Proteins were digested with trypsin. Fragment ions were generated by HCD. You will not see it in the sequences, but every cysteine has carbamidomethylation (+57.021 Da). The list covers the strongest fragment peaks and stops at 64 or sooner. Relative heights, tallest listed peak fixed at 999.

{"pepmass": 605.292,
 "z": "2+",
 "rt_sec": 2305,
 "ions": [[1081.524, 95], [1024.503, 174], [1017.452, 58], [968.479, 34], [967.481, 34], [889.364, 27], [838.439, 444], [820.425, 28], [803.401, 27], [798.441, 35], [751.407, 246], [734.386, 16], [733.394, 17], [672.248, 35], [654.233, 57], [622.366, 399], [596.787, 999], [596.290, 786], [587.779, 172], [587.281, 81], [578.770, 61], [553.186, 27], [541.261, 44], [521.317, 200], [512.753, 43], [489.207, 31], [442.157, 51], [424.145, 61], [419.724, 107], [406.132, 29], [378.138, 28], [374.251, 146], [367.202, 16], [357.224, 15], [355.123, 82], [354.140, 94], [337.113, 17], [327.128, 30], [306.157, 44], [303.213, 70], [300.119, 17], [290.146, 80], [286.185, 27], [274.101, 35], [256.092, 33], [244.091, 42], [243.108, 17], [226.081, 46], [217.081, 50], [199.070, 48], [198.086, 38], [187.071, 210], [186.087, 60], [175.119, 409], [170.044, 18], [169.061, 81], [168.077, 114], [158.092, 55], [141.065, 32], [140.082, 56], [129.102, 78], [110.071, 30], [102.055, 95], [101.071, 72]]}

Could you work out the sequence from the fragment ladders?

A precursor at m/z 605.292 with charge 2+ means a neutral mass of 1208.569 Da.

The y ladder begins at 19.018 (water plus a proton) and is read from the C-terminus:
y1 175.119: +156.101 = R
y2 303.213: +128.094 = K
y3 374.251: +71.038 = A
y4 521.317: +147.066 = F
y5 622.366: +101.049 = T
y6 751.407: +129.041 = E
y7 838.439: +87.032 = S
y8 967.481: +129.042 = E
y9 1024.503: +57.022 = G
y10 1081.524: +57.021 = G
Delta mass, final y ion to intact peptide (MH+): 128.05 = Q

The b series is read from the N-terminus and starts from a proton (1.007):
b2 186.087: +185.080 = possibly A + N, or G + Q
b3 243.108: +57.021 = G

With a calculated mass of 1208.579 Da, QGGESETFAKR is the matched peptide.

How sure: 99%
Peak labels: 175.119 = y1 | 303.213 = y2 | 374.251 = y3 | 521.317 = y4 | 622.366 = y5 | 751.407 = y6 | 838.439 = y7 | 419.724 = y7^2 | 967.481 = y8 | 1024.503 = y9 | 512.753 = y9^2 | 1081.524 = y10 | 541.261 = y10^2 | 186.087 = b2 | 243.108 = b3 | 286.185 = y2-17 | 357.224 = y3-17 | 733.394 = y6-18 | 734.386 = y6-17 | 367.202 = y6-18^2 | 820.425 = y7-18 | 168.077 = b2-18 | 169.061 = b2-17 | 226.081 = b3-17 | 354.140 = b4-18 | 355.123 = b4-17 | 442.157 = b5-17 | 672.248 = b7-17 | 889.364 = b9-18 | 1017.452 = b10-18 | 101.071 = a1 | 158.092 = a2 | 596.290 = parent-18^2 | 596.787 = parent-17^2 | 187.071 = GE internal | 199.070 = ES-18 internal | 217.081 = ES internal | 244.091 = GGE internal | 256.092 = GES-18 internal | 274.101 = GES internal | 102.055 = Imm-E | 968.479 = y8+i